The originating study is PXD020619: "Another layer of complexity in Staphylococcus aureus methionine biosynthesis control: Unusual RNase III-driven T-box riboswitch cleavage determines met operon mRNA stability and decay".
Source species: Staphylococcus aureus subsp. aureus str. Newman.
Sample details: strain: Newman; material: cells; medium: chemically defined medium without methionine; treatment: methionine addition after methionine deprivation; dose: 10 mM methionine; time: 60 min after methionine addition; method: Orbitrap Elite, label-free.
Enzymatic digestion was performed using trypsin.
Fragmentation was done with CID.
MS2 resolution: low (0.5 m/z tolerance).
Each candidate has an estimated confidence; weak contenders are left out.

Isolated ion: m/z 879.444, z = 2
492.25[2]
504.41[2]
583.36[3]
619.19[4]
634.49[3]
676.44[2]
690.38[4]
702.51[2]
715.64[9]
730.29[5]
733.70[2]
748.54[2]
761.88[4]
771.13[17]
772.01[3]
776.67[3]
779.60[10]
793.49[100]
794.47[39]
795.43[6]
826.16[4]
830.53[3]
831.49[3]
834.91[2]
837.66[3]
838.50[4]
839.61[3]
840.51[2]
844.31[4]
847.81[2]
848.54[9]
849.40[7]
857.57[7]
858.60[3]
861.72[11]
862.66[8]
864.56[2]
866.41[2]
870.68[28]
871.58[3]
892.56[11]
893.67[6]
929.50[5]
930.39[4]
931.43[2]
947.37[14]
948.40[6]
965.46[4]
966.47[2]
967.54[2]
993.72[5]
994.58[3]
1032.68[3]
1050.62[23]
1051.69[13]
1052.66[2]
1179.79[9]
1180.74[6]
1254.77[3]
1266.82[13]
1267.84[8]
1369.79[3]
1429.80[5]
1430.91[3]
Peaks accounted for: 583.36 = y_4, 793.49 = y_6, 892.56 = y_7, 993.72 = y_8, 1050.62 = y_9, 1179.79 = y_10, 1266.82 = y_11, 1429.80 = y_12, 715.64 = y_12++, 779.60 = y_13++, 492.25 = b_4, 866.41 = b_8, 965.46 = b_9, 1369.79 = b_12, 1032.68 = y_9-H2O, 690.38 = b_6-H2O, 848.54 = b_8-H2O, 947.37 = b_9-H2O, 870.68 = precursor-H2O++, 794.47 = y_6 iso1, 893.67 = y_7 iso1, 966.47 = b_9 iso1, 994.58 = y_8 iso1, 1051.69 = y_9 iso1, 1180.74 = y_10 iso1, 1267.84 = y_11 iso1, 1430.91 = y_12 iso1
Suggested sequence: AEQYSEGTVPLH(cam)TLR (90%)
Modifications: carbamidomethylation on H12
Monoisotopic mass: 1756.8744 Da
Organism: Staphylococcus aureus
Precursor neutral mass: 1756.873 Da
Residues whose order the peaks leave open: A1-E2, P10-L11, T13-R15